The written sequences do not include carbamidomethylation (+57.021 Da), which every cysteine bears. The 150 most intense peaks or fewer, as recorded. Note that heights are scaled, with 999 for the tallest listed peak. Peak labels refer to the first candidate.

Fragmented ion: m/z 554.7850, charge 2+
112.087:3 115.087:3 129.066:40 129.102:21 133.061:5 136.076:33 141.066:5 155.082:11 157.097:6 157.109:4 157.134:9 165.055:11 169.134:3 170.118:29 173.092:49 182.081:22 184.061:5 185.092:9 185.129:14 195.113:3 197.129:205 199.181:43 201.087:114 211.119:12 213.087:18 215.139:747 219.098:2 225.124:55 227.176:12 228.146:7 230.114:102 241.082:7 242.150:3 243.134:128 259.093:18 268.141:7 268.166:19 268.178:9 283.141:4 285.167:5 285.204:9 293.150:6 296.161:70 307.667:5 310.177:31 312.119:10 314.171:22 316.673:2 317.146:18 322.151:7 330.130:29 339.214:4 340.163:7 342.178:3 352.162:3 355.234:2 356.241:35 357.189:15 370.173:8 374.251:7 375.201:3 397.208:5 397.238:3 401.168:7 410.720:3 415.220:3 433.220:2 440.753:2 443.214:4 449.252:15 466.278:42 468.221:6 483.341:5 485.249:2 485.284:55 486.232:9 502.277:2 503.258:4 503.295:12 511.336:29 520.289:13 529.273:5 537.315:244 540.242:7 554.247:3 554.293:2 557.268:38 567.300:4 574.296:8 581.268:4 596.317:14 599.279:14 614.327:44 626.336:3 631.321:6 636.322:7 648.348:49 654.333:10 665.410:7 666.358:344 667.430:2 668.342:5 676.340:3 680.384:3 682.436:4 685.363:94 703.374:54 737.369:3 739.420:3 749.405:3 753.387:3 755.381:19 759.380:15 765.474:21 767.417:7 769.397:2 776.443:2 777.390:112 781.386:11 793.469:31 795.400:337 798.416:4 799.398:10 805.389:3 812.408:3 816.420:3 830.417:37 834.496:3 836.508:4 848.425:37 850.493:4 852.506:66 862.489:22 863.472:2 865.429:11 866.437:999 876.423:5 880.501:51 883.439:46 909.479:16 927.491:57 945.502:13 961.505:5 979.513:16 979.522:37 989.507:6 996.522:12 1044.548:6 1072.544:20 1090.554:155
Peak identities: y7 = 866.44 | a2 = 215.14 | y5 = 666.36 | y6 = 795.40 | y4 = 537.32 | b2 = 243.13 | AE internal = 201.09 | y6-18 = 777.39 | b3-18 = 296.16 | b8 = 927.49 | b2-18 = 225.12 | EARK internal = 485.28 | y5-18 = 648.35 | AE-28 internal = 173.09 | y3 = 466.28 | y7-18 = 848.43 | y8 = 979.52 | ARK internal = 356.24 | immonium Y = 136.08 | y2 = 310.18 | AEE internal = 330.13 | y1 = 182.08 | b3 = 314.17 | EE internal = 259.09 | b8-18 = 909.48 | y3-17 = 449.25 | EAR internal = 357.19 | IA internal = 185.13 | y4-17 = 520.29 | b7-18 = 781.39 | AEE-18 internal = 312.12 | b7 = 799.40 | EEAR internal = 486.23 | IA-28 internal = 157.13 | RK internal = 285.20 | AEEA internal = 401.17 | EE-18 internal = 241.08 | AR internal = 228.15 | y2-17 = 293.15 | y8-18 = 961.51 | b4 = 443.21 | immonium R-17 = 112.09 | a4 = 415.22
Peptide call: EIAEEARKY (high, 99%)
PTMs: none | Molecular formula: C48H77N13O17 | Theoretical neutral mass: 1107.5560 Da | Share of listed intensity explained: 70% | Bonds covered: 8 of 8 | Residues the ladder does not order: none

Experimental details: Sample: Caenorhabditis elegans. Sample conditions: strain: syp-4::ha(ie29); gfp::cosa-1(meIs8); genotype: HA-tagged SYP-4, GFP-tagged COSA-1; material: meiotic nuclei from germline; time: young adult (48 hours after L1); medium: peptone-enriched nematode growth medium with E. coli OP50; treatment: bait: anti-HA antibody (SYP-4::HA); extract: anti-HA immunoprecipitation, in-gel digestion. Proteolysis: chymotrypsin.